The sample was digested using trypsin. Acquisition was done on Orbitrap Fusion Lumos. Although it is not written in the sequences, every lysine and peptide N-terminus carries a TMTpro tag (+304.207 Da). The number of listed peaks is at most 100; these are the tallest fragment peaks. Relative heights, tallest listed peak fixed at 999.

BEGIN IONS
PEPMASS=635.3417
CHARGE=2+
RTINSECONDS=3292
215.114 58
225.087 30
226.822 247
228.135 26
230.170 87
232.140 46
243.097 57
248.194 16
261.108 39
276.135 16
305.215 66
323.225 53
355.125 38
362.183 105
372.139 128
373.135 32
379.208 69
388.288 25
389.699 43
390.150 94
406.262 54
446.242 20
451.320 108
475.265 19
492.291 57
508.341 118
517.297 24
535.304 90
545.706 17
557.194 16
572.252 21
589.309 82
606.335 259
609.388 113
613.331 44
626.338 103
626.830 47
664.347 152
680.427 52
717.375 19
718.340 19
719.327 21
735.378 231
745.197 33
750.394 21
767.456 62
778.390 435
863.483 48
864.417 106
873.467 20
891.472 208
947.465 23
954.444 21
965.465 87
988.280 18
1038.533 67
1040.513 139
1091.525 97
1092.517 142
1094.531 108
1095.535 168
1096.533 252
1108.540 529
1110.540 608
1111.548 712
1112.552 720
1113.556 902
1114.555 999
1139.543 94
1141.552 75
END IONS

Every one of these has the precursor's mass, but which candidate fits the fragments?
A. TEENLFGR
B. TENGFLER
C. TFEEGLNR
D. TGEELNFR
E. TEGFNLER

A, that is, TEENLFGR. Matched b and y fragment ions: 12 for A, 4 for B, 2 for C, 2 for D and 4 for E.

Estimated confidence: very high
Peak labels: b4 at 778.390, y5 at 606.335, y6 at 735.378, b5 at 891.472, b3 at 664.347, y7 at 864.417, y3-NH3 at 362.183, precursor-H2O++ at 626.338, b2 at 535.304, y5-NH3 at 589.309, y3 at 379.208, b6 at 1038.533, tag ion at 305.215, y2-NH3 at 215.114, y4 at 492.291, b1 at 406.262, a5 at 863.483, precursor-NH3++ at 626.830, y2 at 232.140, int. EEN-H2O at 355.125, int. EEN at 373.135, b2-H2O at 517.297, a4 at 750.394, b5-H2O at 873.467, y4-NH3 at 475.265